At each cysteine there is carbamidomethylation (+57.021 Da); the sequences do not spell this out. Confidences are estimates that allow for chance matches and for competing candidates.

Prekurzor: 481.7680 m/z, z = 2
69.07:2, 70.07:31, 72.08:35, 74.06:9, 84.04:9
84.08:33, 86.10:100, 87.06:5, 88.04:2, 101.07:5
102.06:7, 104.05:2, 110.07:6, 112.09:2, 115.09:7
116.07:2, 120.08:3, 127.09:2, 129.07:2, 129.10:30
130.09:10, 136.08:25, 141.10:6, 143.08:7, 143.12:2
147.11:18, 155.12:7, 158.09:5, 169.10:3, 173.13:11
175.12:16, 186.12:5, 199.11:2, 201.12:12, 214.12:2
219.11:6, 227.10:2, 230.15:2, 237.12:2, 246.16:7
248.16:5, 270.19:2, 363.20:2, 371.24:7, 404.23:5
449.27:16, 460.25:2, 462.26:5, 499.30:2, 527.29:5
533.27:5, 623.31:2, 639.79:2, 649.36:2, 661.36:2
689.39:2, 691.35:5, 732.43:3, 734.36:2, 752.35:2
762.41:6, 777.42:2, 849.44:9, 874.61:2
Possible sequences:
1. ISTKEWAK, probability 0.99
Mods: none; Matched intensity: 49%; From protein: SUMO-activating enzyme subunit 2 (UBA2, Q9UBT2); Observed mass: 961.521 Da; Stretches of unproven order: W6-A7
Peaks accounted for:
147.11  y1 +K
404.23  y3 +WA
533.27  y4 +E
661.36  y5 +K
762.41  y6 +T
849.44  y7 +S
201.12  b2 +IS
129.10  y1-H2O
130.09  y1-NH3
173.13  a2
74.06  T immonium
84.04  E-H2O immonium
84.08  K-NH3 immonium
86.10  L/I immonium
102.06  E immonium

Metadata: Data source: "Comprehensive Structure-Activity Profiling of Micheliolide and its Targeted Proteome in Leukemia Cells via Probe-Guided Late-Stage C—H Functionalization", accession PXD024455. Taxonomy: Homo sapiens. Experimental condition: strain: M9-ENL1; material: cell lysate; extract: neutravidin pull-down with biotinylated micheliolide probe. For digestion, trypsin was used. The instrument was Q Exactive Plus, and the fragmentation method was HCD.